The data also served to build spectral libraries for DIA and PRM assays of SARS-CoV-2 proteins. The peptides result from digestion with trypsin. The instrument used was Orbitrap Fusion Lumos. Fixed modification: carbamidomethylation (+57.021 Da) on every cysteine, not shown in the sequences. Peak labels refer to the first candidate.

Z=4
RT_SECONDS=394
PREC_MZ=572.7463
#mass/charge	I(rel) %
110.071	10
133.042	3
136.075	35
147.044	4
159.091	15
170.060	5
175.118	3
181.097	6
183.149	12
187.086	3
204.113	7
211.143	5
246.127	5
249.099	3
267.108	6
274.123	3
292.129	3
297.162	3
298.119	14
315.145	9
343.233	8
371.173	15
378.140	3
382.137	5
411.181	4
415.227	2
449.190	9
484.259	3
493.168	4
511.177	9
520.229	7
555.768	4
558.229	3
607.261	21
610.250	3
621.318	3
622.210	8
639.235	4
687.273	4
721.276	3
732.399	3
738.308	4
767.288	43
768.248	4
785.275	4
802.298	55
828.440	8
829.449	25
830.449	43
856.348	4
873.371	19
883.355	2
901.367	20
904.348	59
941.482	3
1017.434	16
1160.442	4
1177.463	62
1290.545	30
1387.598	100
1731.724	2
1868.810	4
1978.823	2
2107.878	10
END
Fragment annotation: 175.118: y1 +R, 449.190: y4 +GCG, 520.229: y5 +A, 607.261: y6 +S, 767.288: y7 +C, 904.348: y8 +H, 1017.434: y9 +I, 1177.463: y10 +C, 1290.545: y11 +I, 1387.598: y12 +P, 292.129: b2 +YQ, 558.229: b4 +EH, 687.273: b5 +E, 802.298: b6 +D, 901.367: b7 +V, 1160.442: y10-NH3, 1978.823: y17-H2O, 2107.878: y18-NH3, 785.275: b6-NH3, 883.355: b7-H2O, 873.371: a7, 183.149: internal PI-CO, 211.143: internal PI, 246.127: internal IC-CO, 249.099: internal EH-H2O, 267.108: internal EH, 274.123: internal IC, 371.173: internal PIC, 382.137: internal HED, 411.181: internal CIH, 484.259: internal PICI, 511.177: internal EHED, 621.318: internal PICIH, 110.071: immonium H, 133.042: immonium C(cam), 136.075: immonium Y
Candidates, best first:
1) YQEHEDVPICIHCSAGCGR [secure]
Formula: C93H142N30O32S3
Theoretical neutral mass: 2286.9569 Da
Error: -0.3 ppm
Neutral mass: 2286.956 Da
Order not shown by the fragments: Y1-Q2, E3-H4, G16-G18